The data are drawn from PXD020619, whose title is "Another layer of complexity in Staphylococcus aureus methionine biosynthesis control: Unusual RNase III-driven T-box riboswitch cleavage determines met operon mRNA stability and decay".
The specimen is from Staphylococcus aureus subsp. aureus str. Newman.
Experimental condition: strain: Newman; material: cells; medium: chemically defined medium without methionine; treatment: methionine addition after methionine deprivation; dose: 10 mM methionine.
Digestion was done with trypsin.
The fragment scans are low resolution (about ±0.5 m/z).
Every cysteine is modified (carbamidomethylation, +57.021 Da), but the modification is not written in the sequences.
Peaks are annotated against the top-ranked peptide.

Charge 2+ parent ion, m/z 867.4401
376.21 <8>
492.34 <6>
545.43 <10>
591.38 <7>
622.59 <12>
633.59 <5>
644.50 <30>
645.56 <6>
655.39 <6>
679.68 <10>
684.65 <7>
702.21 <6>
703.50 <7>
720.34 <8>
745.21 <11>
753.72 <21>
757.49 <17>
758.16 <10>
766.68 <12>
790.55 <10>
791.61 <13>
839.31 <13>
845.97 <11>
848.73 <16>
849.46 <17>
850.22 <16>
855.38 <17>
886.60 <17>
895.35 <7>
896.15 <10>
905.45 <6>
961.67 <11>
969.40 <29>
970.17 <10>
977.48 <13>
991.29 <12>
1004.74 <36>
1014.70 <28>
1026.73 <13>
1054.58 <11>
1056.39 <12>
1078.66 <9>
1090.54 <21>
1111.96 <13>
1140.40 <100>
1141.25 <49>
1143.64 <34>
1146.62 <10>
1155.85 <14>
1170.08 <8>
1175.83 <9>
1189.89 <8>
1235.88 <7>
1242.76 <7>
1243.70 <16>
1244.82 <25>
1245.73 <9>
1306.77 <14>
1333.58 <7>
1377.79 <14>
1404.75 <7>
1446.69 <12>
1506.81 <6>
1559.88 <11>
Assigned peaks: y5 at 644.50; y6 +I at 757.49; y7 +E at 886.60; y8 +Q at 1014.70; y9 +E at 1143.64; y10 +Y at 1306.77; y11 +A at 1377.79; y12 +E at 1506.81; b5 at 591.38; b6 +E at 720.34; b8 +QE at 977.48; b9 +I at 1090.54; b11 +NE at 1333.58; b12 +I at 1446.69; b13 +I at 1559.88; b6-NH3 at 703.50; y5 13C at 645.56
Sequence: NIEAYEQEINEIIR
Estimated confidence: firm
Modifications: none | Formula: C75H120N20O27 | Precursor mass error: +1.4 ppm | Explained intensity: 27% | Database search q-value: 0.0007 | Measured neutral mass: 1732.866 Da | Residues the ladder does not order: N1-I2, N10-E11